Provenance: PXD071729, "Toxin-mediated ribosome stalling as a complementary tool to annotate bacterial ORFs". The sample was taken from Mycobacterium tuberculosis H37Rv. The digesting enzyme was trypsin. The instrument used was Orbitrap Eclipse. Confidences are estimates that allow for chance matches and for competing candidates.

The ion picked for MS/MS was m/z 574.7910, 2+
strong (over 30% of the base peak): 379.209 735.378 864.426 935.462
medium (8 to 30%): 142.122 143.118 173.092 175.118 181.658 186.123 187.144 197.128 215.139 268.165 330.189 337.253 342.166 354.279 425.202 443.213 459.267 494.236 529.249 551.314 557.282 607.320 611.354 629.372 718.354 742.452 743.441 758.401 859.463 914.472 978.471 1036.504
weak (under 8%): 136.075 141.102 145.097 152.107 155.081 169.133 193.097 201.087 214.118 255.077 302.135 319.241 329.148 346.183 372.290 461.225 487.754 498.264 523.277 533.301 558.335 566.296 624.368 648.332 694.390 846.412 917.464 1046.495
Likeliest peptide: GIGYM(+15.99)LRPPE, probable
Elemental formula: C51H81N13O15S
Error: -1.9 ppm
Intensity explained: 12%
Bond coverage: 6 of 9
Protein match: Transcriptional regulatory protein TrcR (trcR, L7N689)
Labelled peaks:
136.075,Imm-Y
143.118,a2
342.166,y3
461.225,y7(2+)
498.264,y4
611.354,y5
694.390,y6-CH4SO
758.401,y6
914.472,y8-CH4SO
978.471,y8
Probably co-isolated: LTAEQLDGFR, charge 2, m/z 575.30; its peaks: y1 175.118, b2 215.139, y3 379.209, y4 494.236, y5 607.320, y6 735.378, y7 864.426, y8 935.462, y9 1036.504